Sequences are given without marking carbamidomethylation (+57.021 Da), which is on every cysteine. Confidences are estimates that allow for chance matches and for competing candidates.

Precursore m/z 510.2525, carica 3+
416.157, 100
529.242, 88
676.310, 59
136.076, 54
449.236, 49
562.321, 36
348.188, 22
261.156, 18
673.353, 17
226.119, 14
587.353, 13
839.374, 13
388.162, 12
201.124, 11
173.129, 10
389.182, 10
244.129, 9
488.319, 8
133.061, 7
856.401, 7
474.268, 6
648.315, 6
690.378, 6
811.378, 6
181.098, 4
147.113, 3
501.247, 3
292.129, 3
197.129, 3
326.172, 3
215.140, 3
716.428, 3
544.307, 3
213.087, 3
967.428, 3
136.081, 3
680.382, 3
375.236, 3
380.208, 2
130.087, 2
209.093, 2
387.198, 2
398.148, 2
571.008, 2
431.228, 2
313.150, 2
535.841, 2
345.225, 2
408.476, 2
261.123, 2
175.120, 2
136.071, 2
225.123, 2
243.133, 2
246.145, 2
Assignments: 147.113 y1, 261.156 y2, 348.188 y3, 449.236 y4, 225.123 y4^2, 562.321 y5, 690.378 y6, 416.157 b3, 529.242 b4, 676.310 b5, 839.374 b6, 967.428 b7, 130.087 y1-17, 244.129 y2-17, 431.228 y4-18, 544.307 y5-18, 673.353 y6-17, 398.148 b3-18, 388.162 a3, 501.247 a4, 648.315 a5, 811.378 a6, 197.129 internal-IT-18, 215.140 internal-IT, 292.129 internal-YQ, 136.076 Imm-Y
Best hit: (+27.99)-SYHIFYQITSNK
P(correct): 0.85
Close rivals: other (0.15)
Modified residues: formylation on the N-terminus
Chemical formula: C71H101N17O21
Monoisotopic mass: 1527.7358 Da
Precursor error: -0.1 ppm
Explained intensity: 80%
Bonds covered: 9 of 11
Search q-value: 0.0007

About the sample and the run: Derived from Mus musculus. The proteins underwent trypsin digestion. Instrument for these spectra: Q Exactive.